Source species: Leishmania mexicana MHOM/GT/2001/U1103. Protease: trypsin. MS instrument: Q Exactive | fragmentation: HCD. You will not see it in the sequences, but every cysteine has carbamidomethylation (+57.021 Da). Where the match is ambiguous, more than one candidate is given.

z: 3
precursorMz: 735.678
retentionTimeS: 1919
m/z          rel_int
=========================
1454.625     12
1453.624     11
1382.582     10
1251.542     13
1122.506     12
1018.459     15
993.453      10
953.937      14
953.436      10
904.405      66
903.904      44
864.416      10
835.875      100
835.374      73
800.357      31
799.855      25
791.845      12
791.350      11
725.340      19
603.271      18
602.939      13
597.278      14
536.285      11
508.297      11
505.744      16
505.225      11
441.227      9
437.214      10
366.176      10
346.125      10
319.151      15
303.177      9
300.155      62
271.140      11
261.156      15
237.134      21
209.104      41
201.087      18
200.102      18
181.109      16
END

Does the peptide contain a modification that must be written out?
No, none to report.

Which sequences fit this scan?
VAEVHAQAMEEERQYMQR
Conf.: 99%
Runners-up: none found

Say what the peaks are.
303.177 = y2, 597.278 = y4, 725.340 = y5, 441.227 = y6++, 505.744 = y7++, 799.855 = y12++, 835.374 = y13++, 903.904 = y14++, 953.436 = y15++, 300.155 = b3, 536.285 = b5, 864.416 = y6-NH3, 993.453 = y7-NH3, 1122.506 = y8-NH3, 1251.542 = y9-NH3, 1382.582 = y10-NH3, 1453.624 = y11-NH3, 791.350 = y12-NH3++, 181.109 = internal-HA-CO, 200.102 = internal-AQ, 201.087 = internal-AE, 209.104 = internal-HA, 237.134 = internal-VH, 271.140 = internal-AQA, 366.176 = internal-EVH, 437.214 = internal-AEVH, 791.845 = y12-NH3++ M+1, 800.357 = y12++ M+1, 835.875 = y13++ M+1, 904.405 = y14++ M+1, 953.937 = y15++ M+1, 1454.625 = y11-NH3 M+1

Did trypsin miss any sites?
The enzyme failed to cut after R13, giving a count of 1.